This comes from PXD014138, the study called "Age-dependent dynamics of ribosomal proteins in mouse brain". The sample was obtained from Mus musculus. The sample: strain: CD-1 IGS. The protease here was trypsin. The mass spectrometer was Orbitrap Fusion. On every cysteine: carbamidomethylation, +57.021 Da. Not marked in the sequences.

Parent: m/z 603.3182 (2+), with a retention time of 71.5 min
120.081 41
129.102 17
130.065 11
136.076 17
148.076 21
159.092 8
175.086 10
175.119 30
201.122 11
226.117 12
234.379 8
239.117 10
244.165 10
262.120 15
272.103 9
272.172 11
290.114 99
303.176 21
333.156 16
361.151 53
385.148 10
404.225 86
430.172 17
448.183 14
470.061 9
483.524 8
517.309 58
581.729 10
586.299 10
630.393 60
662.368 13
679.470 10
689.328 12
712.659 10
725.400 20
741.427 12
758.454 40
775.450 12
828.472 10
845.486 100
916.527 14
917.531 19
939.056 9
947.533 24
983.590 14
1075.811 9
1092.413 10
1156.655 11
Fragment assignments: 175.119 y1 +R, 303.176 y2 +Q, 404.225 y3 +T, 517.309 y4 +I, 630.393 y5 +L, 758.454 y6 +Q, 845.486 y7 +S, 916.527 y8 +A, 290.114 b2 +(fo)-FN, 361.151 b3 +A, 448.183 b4 +S, 689.328 b6 +QL, 741.427 y6-NH3, 272.103 b2-H2O, 430.172 b4-H2O, 148.076 a1, 262.120 a2, 333.156 a3, 120.081 Imm-F
Candidate: (fo)-FNASQLITQR
Confidence: 0.90
Modifications: formylation on the N-terminus
Formula: C52H84N16O17
Mass error: +1.5 ppm
Share of listed intensity explained: 68%
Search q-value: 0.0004
Protein: Prohibitin-2 (Phb2, O35129)
Location: 148-157
Precursor neutral mass: 1204.622 Da
Residues whose order the peaks leave open: F1-N2